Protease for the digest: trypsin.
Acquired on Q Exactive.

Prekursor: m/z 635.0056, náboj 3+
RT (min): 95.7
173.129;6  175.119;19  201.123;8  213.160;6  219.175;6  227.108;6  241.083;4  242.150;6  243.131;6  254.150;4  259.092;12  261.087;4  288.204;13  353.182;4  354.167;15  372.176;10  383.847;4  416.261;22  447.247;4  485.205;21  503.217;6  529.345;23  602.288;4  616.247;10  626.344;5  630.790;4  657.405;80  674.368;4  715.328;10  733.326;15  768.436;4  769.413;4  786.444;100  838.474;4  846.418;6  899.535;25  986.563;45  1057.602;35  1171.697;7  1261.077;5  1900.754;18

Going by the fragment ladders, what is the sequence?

The precursor ion at m/z 635.0056 carries charge 3+, so its neutral mass is 1901.995 Da.

y ions in order from the C-terminus, measured from water plus a proton (19.018):
y1 175.119: +156.101 = R
y2 288.204: +113.085 = L/I
y3 416.261: +128.057 = Q
y4 529.345: +113.084 = L/I
y5 657.405: +128.060 = Q
y6 786.444: +129.039 = E
y7 899.535: +113.091 = L/I
y8 986.563: +87.028 = S
y9 1057.602: +71.039 = A
How far from the last y ion to MH+? 845.40 = residues not identified by this step

b ions read from the N-terminal end; the starting point is a proton (1.007):
b2 259.092: +258.085 = a mass that would fit E + E
b3 372.176: +113.084 = L/I
b4 503.217: +131.041 = M
b6 733.326: +230.109 = a mass that would fit E + T, or M + V
b7 846.418: +113.092 = L/I

Partial sequence: {258.085}LM{230.109}LASLEQLQLR. Mass does not tell L from I, so L stands for either.

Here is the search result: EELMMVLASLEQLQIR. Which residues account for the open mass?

- EE: calculated 258.085, observed 258.085
- MV: calculated 230.109, observed 230.109
The peptide's calculated mass is 1901.995 Da.

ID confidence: firm, 99%
Explained peaks: y6 = 786.444, y5 = 657.405, y8 = 986.563, y9 = 1057.602, y7 = 899.535, y4 = 529.345, y3 = 416.261, b4-H2O = 485.205, y1 = 175.119, b6 = 733.326, b3-H2O = 354.167, y2 = 288.204, b2 = 259.092, b3 = 372.176, b5-H2O = 616.247, internal SL = 201.123, internal VL = 213.160, internal SL-CO = 173.129, internal QL = 242.150, b4 = 503.217, b7 = 846.418, y6-H2O = 768.436, b2-H2O = 241.083, y6-NH3 = 769.413